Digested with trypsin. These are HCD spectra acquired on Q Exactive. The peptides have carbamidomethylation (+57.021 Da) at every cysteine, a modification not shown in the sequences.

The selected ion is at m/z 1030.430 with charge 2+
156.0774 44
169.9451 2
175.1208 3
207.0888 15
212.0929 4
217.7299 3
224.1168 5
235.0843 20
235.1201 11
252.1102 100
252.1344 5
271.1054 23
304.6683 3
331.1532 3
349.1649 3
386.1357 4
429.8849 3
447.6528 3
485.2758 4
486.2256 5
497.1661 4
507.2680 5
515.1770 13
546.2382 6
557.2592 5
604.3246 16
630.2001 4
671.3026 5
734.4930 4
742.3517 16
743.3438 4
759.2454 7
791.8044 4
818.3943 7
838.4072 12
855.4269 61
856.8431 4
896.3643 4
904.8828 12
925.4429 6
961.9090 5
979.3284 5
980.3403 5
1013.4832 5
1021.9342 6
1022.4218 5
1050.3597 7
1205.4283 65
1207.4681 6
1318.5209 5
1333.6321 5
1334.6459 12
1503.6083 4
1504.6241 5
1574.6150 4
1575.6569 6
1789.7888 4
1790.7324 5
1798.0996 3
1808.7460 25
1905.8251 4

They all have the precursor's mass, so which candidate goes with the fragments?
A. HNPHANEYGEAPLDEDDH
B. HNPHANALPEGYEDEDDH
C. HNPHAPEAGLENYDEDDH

B
Matched b and y ions per candidate: 15 for A, 21 for B and 14 for C.

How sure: 99%
Fragment ions: y1+ (156.08), y2+ (271.11), y3+ (386.14), y4+ (515.18), y5+ (630.20), y6+ (759.25), y8+ (979.33), y10+ (1205.43), y11+ (1318.52), y13+ (1503.61), y14+ (1574.62), y16+ (1808.75), y16++ (904.88), y17++ (961.91), b2+ (252.11), b3+ (349.16), b4+ (486.23), b5+ (557.26), b6+ (671.30), b7+ (742.35), b8+ (855.43), y4-H2O+ (497.17), y16-H2O+ (1790.73), y16-NH3++ (896.36), b2-NH3+ (235.08), b3-H2O+ (331.15), b8-NH3+ (838.41), a2+ (224.12), precursor-NH3++ (1021.93), internal PH (235.12), internal PHANAL (604.32), y8+ 13C (980.34), y13+ 13C (1504.62)